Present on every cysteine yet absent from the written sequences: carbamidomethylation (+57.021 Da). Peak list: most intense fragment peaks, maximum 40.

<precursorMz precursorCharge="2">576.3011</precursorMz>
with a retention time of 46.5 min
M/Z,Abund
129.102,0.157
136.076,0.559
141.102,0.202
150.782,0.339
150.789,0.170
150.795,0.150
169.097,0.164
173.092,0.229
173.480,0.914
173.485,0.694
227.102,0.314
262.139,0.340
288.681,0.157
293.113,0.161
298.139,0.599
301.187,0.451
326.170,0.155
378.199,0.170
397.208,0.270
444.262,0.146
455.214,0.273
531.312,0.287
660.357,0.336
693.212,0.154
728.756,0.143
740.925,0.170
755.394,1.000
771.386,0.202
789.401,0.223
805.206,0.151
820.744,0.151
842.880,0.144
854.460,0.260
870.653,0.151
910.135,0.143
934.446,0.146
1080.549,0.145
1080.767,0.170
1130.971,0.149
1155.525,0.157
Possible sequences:
* APEVPVEEPGK - 99%
Modified residues: none
Elemental formula: C51H82N12O18
Calculated monoisotopic mass: 1150.5870 Da
Error: +0.6 ppm
Cleavages seen: 5 of 10
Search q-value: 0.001
Protein: Flagellar radial spoke protein 4 (RSP4, Q01656)
Position in protein: 201-211
Protein's organism: Chlamydomonas reinhardtii
Precursor neutral mass: 1150.588 Da
Specificity: one end was not made by the enzyme
Interpreted peaks: {"129.102": "y1-H2O", "141.102": "a2", "169.097": "b2", "298.139": "b3", "301.187": "y3", "326.170": "int. PEV", "378.199": "y7(2+)", "397.208": "b4", "455.214": "int. PVEE", "755.394": "y7", "854.460": "y8", "1080.549": "y10"}

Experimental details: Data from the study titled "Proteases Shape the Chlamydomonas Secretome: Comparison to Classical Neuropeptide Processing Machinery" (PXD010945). The sample was prepared from Chlamydomonas reinhardtii. Enzyme: trypsin. The fragmentation method was HCD, and the measurements were made on Orbitrap Fusion.